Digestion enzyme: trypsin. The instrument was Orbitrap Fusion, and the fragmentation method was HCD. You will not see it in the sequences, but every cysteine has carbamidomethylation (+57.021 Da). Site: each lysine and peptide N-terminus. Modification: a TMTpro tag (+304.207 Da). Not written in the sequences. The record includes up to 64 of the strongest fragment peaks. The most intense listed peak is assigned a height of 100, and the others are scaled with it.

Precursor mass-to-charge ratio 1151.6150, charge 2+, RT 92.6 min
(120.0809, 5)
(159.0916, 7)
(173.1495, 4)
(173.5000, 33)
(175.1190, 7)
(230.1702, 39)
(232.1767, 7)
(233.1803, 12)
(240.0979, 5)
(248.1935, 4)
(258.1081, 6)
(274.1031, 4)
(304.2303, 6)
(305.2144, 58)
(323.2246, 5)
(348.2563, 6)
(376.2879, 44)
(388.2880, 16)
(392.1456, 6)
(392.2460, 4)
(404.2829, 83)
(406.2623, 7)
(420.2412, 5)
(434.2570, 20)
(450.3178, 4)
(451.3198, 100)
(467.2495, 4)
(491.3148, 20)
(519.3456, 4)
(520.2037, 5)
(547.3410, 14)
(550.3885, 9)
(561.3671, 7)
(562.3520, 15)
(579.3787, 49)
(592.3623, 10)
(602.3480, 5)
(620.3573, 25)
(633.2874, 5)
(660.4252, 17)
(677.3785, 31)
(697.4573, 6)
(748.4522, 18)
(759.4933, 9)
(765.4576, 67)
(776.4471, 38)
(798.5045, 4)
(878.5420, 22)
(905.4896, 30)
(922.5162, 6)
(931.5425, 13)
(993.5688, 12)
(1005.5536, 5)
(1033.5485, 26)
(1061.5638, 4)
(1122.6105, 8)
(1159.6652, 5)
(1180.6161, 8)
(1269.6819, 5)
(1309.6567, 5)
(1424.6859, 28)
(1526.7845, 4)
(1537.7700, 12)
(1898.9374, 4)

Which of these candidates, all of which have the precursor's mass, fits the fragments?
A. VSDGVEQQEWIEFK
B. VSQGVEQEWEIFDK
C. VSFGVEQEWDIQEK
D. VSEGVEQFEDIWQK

D.

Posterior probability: 0.99
Peak annotations: 451.32 [y1], 579.38 [y2], 765.46 [y3], 878.54 [y4], 993.57 [y5], 1122.61 [y6], 1269.68 [y7], 1526.78 [y9], 1898.94 [y13], 404.28 [b1], 491.31 [b2], 620.36 [b3], 677.38 [b4], 776.45 [b5], 905.49 [b6], 1033.55 [b7], 1180.62 [b8], 1309.66 [b9], 1424.69 [b10], 1537.77 [b11], 561.37 [y2-H2O], 562.35 [y2-NH3], 602.35 [b3-H2O], 376.29 [a1], 592.36 [a3], 748.45 [a5], 1005.55 [a7], 240.10 [internal-EQ-H2O], 258.11 [internal-EQ], 274.10 [internal-SEG], 392.15 [internal-FED], 520.20 [internal-QFED], 120.08 [imm F], 159.09 [imm W], 305.21 [cleaved tag]